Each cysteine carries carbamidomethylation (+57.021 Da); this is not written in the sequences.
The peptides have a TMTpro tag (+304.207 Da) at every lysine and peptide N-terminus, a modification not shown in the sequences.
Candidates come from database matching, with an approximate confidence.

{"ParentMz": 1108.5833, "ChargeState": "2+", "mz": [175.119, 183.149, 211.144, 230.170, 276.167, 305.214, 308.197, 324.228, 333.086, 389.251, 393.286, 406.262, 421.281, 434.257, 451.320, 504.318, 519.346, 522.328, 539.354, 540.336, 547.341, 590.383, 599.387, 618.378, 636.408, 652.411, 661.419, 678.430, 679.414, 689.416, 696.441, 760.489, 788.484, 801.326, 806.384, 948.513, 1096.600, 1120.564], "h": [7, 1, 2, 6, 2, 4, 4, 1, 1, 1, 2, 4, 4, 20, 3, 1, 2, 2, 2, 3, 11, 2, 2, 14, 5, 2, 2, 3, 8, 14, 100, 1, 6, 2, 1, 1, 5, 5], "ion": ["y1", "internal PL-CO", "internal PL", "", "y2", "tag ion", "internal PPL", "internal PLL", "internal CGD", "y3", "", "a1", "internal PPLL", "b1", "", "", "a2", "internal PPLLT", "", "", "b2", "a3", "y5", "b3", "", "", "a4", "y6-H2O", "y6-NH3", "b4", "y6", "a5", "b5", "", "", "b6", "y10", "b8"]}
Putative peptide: ELAAVCGDPSTDPPLLTR
Probability correct: 99%
Modifications: only the fixed ones
Monoisotopic mass: 2215.1479 Da
Cleavages seen: 12 of 17
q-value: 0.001
Protein match: 5-taurinomethyluridine-[tRNA] synthase subunit GTPB3, mitochondrial (GTPBP3, Q969Y2)
Residues: 414-431
Taxon: Homo sapiens
Neutral mass: 2215.152 Da

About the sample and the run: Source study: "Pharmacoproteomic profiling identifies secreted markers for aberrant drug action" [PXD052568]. The sample is from Homo sapiens. Enzyme used for proteolysis: trypsin.